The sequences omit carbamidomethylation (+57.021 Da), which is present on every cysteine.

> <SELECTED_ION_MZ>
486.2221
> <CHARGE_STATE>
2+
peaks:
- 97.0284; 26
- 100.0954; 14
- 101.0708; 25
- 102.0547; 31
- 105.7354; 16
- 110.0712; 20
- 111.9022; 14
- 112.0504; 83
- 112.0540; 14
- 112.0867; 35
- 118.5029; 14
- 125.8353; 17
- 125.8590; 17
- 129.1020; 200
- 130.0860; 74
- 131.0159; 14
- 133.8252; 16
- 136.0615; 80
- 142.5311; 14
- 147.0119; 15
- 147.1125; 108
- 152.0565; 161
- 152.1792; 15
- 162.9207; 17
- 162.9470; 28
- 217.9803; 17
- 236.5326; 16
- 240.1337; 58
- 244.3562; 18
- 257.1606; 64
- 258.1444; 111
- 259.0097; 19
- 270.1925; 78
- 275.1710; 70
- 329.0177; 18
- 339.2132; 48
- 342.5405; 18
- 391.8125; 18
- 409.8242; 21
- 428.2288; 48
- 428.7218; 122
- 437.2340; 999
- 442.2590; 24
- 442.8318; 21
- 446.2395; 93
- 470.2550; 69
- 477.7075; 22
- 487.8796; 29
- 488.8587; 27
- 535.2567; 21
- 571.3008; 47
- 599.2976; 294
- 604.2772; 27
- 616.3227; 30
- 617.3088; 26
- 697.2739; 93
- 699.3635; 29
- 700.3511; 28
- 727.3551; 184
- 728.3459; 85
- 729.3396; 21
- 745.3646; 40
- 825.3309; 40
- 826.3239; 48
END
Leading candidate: RLS[Phospho]MEQK, confident
Error: -1.1 ppm; Bond coverage: 4 of 6
Peak annotations: 101.0708: immonium Q | 102.0547: immonium E | 112.0867: immonium R-17 | 129.1020: y1-18 | 130.0860: y1-17 | 147.1125: y1 | 257.1606: y2-18 | 258.1444: y2-17 | 270.1925: b2 | 275.1710: y2 | 339.2132: b3-98 | 437.2340: prec-98(2+) | 470.2550: b4-98 | 477.7075: prec-17(2+) | 535.2567: y4 | 599.2976: b5-98 | 604.2772: y5-98 | 697.2739: b5 | 727.3551: b6-98 | 728.3459: b6-98 isotope | 729.3396: b6-98 2nd isotope | 825.3309: b6

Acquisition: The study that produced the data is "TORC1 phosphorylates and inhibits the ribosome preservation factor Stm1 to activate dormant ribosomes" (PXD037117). Organisms in this study: Saccharomyces cerevisiae and Homo sapiens. Sample details: extract: phosphopeptides (Fe(III)-IMAC enrichment). These spectra were measured on Orbitrap Fusion Lumos.